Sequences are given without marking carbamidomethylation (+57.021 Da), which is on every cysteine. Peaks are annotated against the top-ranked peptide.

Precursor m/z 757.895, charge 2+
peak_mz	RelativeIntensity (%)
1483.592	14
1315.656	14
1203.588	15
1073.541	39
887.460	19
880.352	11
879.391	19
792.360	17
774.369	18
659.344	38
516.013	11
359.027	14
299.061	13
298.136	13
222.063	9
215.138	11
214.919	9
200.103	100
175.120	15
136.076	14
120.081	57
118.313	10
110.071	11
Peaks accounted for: 175.120: y1; 200.103: b2; 659.344: y5; 774.369: y6; 887.460: y7; 1073.541: y9
Putative peptide: AQIESVLDQLNER
Estimated probability: 99%
Molecular formula: C63H107N19O24 | Explained intensity: 47% | Backbone bonds with an ion: 6 of 12 | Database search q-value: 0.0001 | From protein: RNA polymerase sigma factor RpoD (rpoD, P55993) | Position in protein: 599-611 | Species: Helicobacter pylori

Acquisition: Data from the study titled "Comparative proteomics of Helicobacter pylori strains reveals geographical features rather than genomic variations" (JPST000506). Sample details: organism: Helicobacter pylori. The enzyme used for digestion was trypsin.